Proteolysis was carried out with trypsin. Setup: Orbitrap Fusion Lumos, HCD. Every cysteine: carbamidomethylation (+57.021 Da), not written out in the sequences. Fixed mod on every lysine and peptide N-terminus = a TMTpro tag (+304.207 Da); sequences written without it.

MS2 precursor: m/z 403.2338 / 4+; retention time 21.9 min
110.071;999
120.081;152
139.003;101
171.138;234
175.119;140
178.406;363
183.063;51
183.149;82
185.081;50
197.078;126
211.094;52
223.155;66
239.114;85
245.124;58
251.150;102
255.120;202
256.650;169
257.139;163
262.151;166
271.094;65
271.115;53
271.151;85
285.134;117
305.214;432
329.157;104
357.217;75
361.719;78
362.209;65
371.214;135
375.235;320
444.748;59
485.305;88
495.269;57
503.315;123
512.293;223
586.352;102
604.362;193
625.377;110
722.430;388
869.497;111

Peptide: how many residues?
Length: 11 residues.

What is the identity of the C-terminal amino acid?
It is arginine (R).

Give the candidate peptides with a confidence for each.
  PTTHFPLHLSR (99%)

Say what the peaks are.
110.07 -> immonium H, 120.08 -> immonium F, 175.12 -> y(1), 223.16 -> int. LH-CO, 239.11 -> int. TH, 245.12 -> y(2)-NH3, 251.15 -> int. LH, 256.65 -> y(4)++, 257.14 -> int. HF-CO, 262.15 -> y(2), 285.13 -> int. HF, 305.21 -> cleaved tag, 361.72 -> y(6)++, 362.21 -> b(4)-H2O++, 371.21 -> b(4)++, 375.24 -> y(3), 444.75 -> b(5)++, 485.31 -> b(2)-H2O, 495.27 -> y(4)-NH3, 503.32 -> b(2), 512.29 -> y(4), 586.35 -> b(3)-H2O, 604.36 -> b(3), 625.38 -> y(5), 722.43 -> y(6), 869.50 -> y(7)

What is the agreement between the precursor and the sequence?
The calculated value is m/z 403.2338, and the resulting error is 0.0 ppm.